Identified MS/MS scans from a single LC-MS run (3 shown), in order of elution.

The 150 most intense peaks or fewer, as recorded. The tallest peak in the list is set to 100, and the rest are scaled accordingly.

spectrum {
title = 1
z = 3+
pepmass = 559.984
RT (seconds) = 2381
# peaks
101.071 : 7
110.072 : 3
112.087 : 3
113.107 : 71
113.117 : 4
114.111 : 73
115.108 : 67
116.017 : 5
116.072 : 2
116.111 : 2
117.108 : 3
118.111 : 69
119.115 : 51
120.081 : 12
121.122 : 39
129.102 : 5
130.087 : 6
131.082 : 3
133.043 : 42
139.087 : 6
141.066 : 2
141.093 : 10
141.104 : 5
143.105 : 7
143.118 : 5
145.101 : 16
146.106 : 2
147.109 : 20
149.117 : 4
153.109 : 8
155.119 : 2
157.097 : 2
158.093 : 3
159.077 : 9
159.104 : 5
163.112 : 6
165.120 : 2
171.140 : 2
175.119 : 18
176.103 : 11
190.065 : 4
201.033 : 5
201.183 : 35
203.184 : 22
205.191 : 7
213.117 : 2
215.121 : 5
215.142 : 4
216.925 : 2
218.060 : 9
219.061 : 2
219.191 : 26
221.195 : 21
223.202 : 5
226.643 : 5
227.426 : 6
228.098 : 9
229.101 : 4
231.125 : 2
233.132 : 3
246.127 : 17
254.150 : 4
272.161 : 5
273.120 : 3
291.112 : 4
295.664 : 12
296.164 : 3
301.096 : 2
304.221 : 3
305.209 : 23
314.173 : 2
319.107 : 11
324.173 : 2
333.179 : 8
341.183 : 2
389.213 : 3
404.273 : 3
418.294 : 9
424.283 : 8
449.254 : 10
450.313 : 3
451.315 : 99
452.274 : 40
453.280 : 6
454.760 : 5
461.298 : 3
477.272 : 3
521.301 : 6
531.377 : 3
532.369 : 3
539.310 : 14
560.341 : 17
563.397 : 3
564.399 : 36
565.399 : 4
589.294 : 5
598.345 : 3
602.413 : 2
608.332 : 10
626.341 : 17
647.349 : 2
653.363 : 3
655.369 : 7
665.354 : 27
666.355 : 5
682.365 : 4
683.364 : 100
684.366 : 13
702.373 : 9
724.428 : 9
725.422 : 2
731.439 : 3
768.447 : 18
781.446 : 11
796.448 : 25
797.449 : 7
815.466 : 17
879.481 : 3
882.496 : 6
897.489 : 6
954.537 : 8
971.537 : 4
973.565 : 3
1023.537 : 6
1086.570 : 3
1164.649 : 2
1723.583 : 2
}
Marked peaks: {"113.107": "reporter ion", "113.117": "reporter ion", "114.111": "reporter ion", "115.108": "reporter ion", "116.111": "reporter ion", "117.108": "reporter ion", "118.111": "reporter ion", "119.115": "reporter ion", "121.122": "reporter ion", "131.082": "int TG-28", "133.043": "immonium C(cam)", "141.066": "int TG-18", "159.077": "int TG", "190.065": "int GC[Carbamidomethyl]-28", "218.060": "int GC[Carbamidomethyl]", "219.061": "int GC[Carbamidomethyl] M+1", "254.150": "int GIT-18", "272.161": "int GIT", "301.096": "int TGC[Carbamidomethyl]-18", "305.209": "tag ion", "319.107": "int TGC[Carbamidomethyl]", "424.283": "a1", "451.315": "y1", "452.274": "b1", "453.280": "b1 M+1", "521.301": "b2-18", "539.310": "b2", "564.399": "y2", "565.399": "y2 M+1", "598.345": "a3", "608.332": "b3-18", "626.341": "b3", "655.369": "a4", "665.354": "b4-18", "666.355": "b4-18 M+1", "683.364": "b4", "684.366": "b4 M+1", "724.428": "y3", "768.447": "a5", "781.446": "y4", "796.448": "b5", "797.449": "b5 M+1", "879.481": "b6-18", "882.496": "y5", "897.489": "b6"}
Candidate sequences: {"[iTRAQ8plex]-FSSGITGC[Carbamidomethyl]IK[iTRAQ8plex]": "99%"}
Mods: an iTRAQ 8-plex tag on the N-terminus, carbamidomethylation on C8 and an iTRAQ 8-plex tag on K10
Chemical formula: C60[13C]14H124N18[15N]2O21S
Backbone bonds with an ion: 9 of 9
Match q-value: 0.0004
Measured neutral mass: 1676.930 Da

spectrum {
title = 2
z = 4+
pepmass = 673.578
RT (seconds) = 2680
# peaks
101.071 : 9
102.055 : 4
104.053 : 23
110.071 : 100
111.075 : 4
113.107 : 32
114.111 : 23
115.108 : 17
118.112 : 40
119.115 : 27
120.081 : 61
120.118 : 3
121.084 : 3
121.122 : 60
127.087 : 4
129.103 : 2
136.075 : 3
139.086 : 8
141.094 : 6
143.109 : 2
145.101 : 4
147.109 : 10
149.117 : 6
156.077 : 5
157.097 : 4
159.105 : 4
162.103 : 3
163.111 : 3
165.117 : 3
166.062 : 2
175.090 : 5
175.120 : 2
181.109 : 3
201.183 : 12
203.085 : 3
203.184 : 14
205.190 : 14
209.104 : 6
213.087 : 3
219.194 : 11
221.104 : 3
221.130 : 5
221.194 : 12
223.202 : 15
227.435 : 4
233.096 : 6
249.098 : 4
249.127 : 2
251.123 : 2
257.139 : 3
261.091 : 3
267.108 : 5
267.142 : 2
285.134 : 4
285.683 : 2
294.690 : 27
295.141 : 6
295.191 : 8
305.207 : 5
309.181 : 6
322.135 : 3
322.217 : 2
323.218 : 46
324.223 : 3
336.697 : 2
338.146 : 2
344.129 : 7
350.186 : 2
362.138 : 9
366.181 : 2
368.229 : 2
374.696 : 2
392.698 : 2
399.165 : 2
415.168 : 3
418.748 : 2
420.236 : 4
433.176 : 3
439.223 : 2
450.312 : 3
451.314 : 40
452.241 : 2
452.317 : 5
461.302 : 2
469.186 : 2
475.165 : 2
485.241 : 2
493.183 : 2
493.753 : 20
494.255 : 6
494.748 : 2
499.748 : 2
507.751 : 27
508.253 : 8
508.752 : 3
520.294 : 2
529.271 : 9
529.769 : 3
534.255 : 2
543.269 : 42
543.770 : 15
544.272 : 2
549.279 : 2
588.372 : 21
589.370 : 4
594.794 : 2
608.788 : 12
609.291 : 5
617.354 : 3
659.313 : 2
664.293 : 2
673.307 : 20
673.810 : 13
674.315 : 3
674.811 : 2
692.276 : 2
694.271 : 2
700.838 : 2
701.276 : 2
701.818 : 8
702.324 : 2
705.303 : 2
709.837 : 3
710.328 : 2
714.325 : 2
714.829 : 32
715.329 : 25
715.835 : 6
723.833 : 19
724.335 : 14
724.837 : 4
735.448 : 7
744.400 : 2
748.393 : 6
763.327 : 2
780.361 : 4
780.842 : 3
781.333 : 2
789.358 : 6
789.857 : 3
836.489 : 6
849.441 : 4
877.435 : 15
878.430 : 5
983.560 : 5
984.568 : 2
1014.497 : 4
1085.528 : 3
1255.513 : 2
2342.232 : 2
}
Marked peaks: {"101.071": "immonium Q", "102.055": "immonium E", "104.053": "immonium M", "110.071": "immonium H", "111.075": "immonium H M+1", "113.107": "reporter ion", "114.111": "reporter ion", "115.108": "reporter ion", "118.112": "reporter ion", "119.115": "reporter ion", "120.118": "reporter ion", "121.122": "reporter ion", "175.090": "int AM-28", "181.109": "int HA-28", "203.085": "int AM", "209.104": "int HA", "233.096": "int TM", "249.098": "int EH-18", "257.139": "int FH-28", "261.091": "int ME", "267.108": "int EH", "285.134": "int FH", "294.690": "y2^2", "295.191": "y2^2 M+1", "338.146": "int EHA", "344.129": "int MET-18", "362.138": "int MET", "368.229": "y3^2", "418.748": "y4^2", "433.176": "int AMET", "451.314": "y1", "452.317": "y1 M+1", "461.302": "a2", "469.186": "int MEHA", "507.751": "b6^2", "508.253": "b6^2 M+1", "508.752": "b6^2 M+2", "543.269": "b7^2", "543.770": "b7^2 M+1", "544.272": "b7^2 M+2", "588.372": "y2", "589.370": "y2 M+1", "608.788": "b8^2", "609.291": "b8^2 M+1", "617.354": "b3", "714.829": "b10-18^2", "715.329": "b10-18^2 M+1", "715.835": "b10-18^2 M+2", "723.833": "b10^2", "724.335": "b10^2 M+1", "724.837": "b10^2 M+2", "735.448": "y3", "748.393": "b4", "780.842": "b11-17^2", "789.358": "b11^2", "789.857": "b11^2 M+1", "836.489": "y4", "849.441": "a5", "877.435": "b5", "983.560": "y5", "984.568": "y5 M+1", "1014.497": "b6", "1085.528": "b7"}
Candidate sequences: {"[iTRAQ8plex]-PSQMEHAMETMMFTFHK[iTRAQ8plex]": "99%"}
Mods: an iTRAQ 8-plex tag on the N-terminus and an iTRAQ 8-plex tag on K17
Chemical formula: C104[13C]14H183N29[15N]2O32S4
Backbone bonds with an ion: 13 of 16
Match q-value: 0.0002
Measured neutral mass: 2690.283 Da

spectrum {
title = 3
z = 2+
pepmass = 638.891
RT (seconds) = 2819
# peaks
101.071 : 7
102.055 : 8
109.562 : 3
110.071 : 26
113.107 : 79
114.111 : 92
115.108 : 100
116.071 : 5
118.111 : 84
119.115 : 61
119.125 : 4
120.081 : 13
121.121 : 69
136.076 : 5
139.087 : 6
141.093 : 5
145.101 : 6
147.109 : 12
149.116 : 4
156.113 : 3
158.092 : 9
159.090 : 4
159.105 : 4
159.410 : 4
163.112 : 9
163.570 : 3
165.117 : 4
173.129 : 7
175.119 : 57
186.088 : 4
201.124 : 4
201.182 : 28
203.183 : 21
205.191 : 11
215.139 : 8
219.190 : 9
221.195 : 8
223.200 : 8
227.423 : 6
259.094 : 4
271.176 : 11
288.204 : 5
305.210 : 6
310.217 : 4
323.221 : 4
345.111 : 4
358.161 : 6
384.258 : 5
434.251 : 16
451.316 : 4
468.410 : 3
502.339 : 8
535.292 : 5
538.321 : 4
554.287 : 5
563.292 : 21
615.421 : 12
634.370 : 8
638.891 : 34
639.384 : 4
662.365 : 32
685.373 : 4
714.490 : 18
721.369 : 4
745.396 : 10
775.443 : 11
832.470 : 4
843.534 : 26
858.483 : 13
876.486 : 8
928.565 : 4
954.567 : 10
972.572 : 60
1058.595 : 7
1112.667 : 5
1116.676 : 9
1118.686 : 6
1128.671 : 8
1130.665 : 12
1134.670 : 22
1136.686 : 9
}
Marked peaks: {"102.055": "immonium E", "113.107": "reporter ion", "114.111": "reporter ion", "115.108": "reporter ion", "118.111": "reporter ion", "119.115": "reporter ion", "121.121": "reporter ion", "158.092": "y1-17", "175.119": "y1", "271.176": "y2-17", "288.204": "y2", "305.210": "tag ion", "384.258": "y3-17", "434.251": "b1", "502.339": "y4", "535.292": "a2", "563.292": "b2", "615.421": "y5", "634.370": "a3", "638.891": "parent^2", "662.365": "b3", "714.490": "y6", "775.443": "b4", "843.534": "y7", "858.483": "b5-18", "876.486": "b5"}
Candidate sequences: {"[iTRAQ8plex]-EEVITLIR": "99%"}
Mods: an iTRAQ 8-plex tag on the N-terminus
Chemical formula: C50[13C]7H101N14[15N]O17
Backbone bonds with an ion: 7 of 7
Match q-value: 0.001
Measured neutral mass: 1275.767 Da

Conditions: The sample was taken from Capra hircus. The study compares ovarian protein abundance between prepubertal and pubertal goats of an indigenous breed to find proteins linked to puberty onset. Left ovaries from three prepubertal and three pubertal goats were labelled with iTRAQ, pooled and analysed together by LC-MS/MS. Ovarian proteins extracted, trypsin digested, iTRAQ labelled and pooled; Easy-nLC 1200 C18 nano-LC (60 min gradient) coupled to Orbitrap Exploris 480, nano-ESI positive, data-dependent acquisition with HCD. Digestion of the proteins employed trypsin.